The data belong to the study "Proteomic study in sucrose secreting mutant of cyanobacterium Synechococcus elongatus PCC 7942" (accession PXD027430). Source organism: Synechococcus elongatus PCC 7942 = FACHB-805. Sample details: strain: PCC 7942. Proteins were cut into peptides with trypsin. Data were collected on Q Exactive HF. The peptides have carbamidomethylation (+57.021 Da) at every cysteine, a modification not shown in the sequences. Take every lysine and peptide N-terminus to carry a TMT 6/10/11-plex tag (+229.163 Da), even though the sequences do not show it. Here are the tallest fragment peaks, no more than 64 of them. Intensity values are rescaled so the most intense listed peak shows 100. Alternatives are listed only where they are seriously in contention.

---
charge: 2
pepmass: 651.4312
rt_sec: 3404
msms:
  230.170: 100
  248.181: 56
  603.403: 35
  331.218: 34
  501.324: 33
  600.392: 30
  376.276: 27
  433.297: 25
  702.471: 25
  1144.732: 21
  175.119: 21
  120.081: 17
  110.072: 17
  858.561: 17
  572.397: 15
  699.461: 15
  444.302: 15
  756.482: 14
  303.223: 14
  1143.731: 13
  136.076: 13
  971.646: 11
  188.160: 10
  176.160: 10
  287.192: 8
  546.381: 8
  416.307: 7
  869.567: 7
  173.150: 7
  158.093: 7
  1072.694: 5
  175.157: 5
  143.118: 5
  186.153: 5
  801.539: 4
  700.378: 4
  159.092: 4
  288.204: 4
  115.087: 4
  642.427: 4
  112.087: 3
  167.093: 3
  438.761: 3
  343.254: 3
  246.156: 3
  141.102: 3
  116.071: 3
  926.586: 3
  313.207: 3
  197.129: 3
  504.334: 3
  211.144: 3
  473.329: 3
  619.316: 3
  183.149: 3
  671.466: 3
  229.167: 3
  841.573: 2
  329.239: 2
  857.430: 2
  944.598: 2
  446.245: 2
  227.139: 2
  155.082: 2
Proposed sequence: TLGVVGLGK 99%
Modified residues: only the fixed ones
Elemental formula: C54[13C]8H110N12[15N]2O15
Monoisotopic mass: 1300.8484 Da
Share of listed intensity explained: 61%
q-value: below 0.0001
Observed mass: 1300.848 Da
Residues whose order the peaks leave open: none
Peak labels:
tag ion: 230.170
a1: 303.223
b1: 331.218
y1: 376.276
a2: 416.307
y2: 433.297
b2: 444.302
a3: 473.329
b3: 501.324
y3: 546.381
a4: 572.397
b4: 600.392
y4: 603.403
prec-H2O 2+: 642.427
a5: 671.466
b5: 699.461
y5: 702.471
b6: 756.482
y6: 801.539
a7: 841.573
y7: 858.561
b7: 869.567
b8: 926.586
y8: 971.646